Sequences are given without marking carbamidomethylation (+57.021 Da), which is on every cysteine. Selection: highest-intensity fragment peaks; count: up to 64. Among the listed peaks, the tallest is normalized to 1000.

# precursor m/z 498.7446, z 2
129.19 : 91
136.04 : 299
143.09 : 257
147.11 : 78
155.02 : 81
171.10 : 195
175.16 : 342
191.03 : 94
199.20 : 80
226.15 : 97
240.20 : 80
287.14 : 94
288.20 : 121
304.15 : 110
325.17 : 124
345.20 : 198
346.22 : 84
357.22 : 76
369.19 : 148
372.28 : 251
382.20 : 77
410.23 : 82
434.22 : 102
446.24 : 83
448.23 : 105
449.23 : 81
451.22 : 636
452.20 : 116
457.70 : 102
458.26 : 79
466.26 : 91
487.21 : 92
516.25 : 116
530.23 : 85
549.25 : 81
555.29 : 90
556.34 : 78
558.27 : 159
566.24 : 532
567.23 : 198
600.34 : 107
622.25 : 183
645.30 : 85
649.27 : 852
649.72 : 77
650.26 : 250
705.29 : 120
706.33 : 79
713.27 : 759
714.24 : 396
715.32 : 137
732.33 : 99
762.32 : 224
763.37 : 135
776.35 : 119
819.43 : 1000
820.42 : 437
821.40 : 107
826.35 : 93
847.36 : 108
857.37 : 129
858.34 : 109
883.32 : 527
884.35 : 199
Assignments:
  175.16 y1+ +R
  304.15 y2+ +E
  451.22 y3+ +F
  566.24 y4+ +D
  713.27 y5+ +M(ox)
  357.22 y5++
  826.35 y6+ +I
  883.32 y7+ +G
  171.10 b2+ +LG
  287.14 y2-NH3+
  434.22 y3-NH3+
  549.25 y4-NH3+
  143.09 a2+
  452.20 y3+ M+1
  567.23 y4+ M+1
  714.24 y5+ M+1
  884.35 y7+ M+1
Call: LGIM(ox)DFER (99%)
Mods: oxidation on M4
Theoretical neutral mass: 995.4746 Da
Bonds covered: 7 of 7
Source protein: Serine--tRNA ligase (serS, Q10YR2)
Location: 151-158
Measured neutral mass: 995.475 Da

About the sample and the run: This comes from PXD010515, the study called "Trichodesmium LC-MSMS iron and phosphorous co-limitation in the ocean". Derived from Trichodesmium erythraeum IMS101. Recorded for this sample: strain: IMS101. For digestion, trypsin was used. Tandem mass spectra were obtained on Orbitrap Fusion. Fragment masses are of low resolution, good to about 0.5 m/z.